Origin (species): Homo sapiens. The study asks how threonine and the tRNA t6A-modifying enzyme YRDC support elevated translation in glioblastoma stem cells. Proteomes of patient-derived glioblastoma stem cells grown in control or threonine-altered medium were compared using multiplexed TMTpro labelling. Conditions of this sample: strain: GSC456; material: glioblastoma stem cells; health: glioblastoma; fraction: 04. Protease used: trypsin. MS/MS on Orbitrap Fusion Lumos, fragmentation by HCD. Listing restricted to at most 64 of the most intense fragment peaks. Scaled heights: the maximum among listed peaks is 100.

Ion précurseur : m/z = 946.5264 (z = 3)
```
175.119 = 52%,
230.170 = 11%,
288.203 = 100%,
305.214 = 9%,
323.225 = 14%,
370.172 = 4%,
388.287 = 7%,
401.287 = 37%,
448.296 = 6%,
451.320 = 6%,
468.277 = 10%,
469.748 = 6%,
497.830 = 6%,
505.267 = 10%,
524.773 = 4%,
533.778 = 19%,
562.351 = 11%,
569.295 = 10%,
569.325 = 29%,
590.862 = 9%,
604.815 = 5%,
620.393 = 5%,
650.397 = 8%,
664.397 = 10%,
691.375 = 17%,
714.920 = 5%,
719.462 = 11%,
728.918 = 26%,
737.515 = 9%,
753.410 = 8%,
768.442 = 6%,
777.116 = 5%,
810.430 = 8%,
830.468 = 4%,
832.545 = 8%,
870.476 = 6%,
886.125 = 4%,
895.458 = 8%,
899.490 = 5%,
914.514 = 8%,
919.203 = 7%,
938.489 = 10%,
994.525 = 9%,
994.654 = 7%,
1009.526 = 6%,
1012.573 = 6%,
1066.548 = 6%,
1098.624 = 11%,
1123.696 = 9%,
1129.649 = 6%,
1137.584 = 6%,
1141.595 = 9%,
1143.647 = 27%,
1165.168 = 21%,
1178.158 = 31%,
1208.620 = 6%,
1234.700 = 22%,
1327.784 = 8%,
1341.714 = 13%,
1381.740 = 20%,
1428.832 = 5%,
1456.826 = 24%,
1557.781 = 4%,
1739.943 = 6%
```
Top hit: [TMTpro]-K[TMTpro]GTVEGFEPADNK[TMTpro]C[Trioxidation]LLR
Probability correct: 0.90
PTMs: a TMTpro tag on the N-terminus, a TMTpro tag on K1, a TMTpro tag on K13 and trioxidation on C14; Formula: C105[13C]21H208N26[15N]6O38S; Calculated mass: 2836.5575 Da; Precursor mass error: -0.0 ppm; Intensity explained: 53%; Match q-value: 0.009; Protein match: Signal recognition particle 14 kDa protein (SRP14, P37108); Residues whose order the peaks leave open: G2-T3, P9-D11, N12-K13
Interpreted peaks:
* 175.119 = y1
* 288.203 = y2
* 305.214 = tag ion
* 401.287 = y3
* 448.296 = b3^2
* 497.830 = b4^2
* 562.351 = b5^2
* 590.862 = b6^2
* 664.397 = b7^2
* 691.375 = y9^2
* 728.918 = b8^2
* 737.515 = b1
* 768.442 = b9-H2O^2
* 830.468 = int PADNK[TMTpro]
* 870.476 = b11^2
* 994.654 = b4
* 1098.624 = y6
* 1123.696 = b5
* 1143.647 = b13^2
* 1327.784 = b7
* 1381.740 = y9
* 1428.832 = a8
* 1456.826 = b8
* 1739.943 = b11